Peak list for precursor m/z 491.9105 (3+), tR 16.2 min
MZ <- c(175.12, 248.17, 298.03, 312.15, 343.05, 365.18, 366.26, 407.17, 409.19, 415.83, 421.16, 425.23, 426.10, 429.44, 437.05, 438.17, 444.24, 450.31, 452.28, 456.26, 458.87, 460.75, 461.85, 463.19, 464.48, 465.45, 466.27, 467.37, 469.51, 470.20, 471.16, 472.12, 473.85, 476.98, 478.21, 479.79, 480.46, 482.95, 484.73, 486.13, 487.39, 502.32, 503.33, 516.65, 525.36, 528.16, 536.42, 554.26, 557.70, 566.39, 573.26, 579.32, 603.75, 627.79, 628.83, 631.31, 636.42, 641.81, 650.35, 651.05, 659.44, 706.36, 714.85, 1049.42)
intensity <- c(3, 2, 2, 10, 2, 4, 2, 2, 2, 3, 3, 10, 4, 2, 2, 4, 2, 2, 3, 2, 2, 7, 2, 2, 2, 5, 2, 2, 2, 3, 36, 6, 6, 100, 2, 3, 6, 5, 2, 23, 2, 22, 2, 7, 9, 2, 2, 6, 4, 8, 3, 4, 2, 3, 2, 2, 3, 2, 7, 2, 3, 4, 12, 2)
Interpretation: [TMT6plex]-C[Nethylmaleimide]NQGYELHR
Assignment confidence: fairly confident, 90%
PTMs: a TMT 6/10/11-plex tag on the N-terminus and N-ethylmaleimide on C1
Formula: C60[13C]4H97N18[15N]O19S
Bonds covered: 4 of 8
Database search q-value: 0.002
Taxon: Mus musculus
Residues whose order the peaks leave open: C1-Y5
Peak labels:
ion	m/z
y1	175.12
y2	312.15
y3	425.23
b5²⁺	460.75
p-H2O³⁺	486.13
b6²⁺	525.36
b8²⁺	650.35
b6	1049.42

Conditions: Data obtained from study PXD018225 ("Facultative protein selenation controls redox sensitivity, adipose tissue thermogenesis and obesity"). Biological source: Mus musculus. Protease for the digest: trypsin. How were the spectra acquired? On LTQ Orbitrap Velos, using CID. Expect fragment mass errors of up to 0.5 m/z.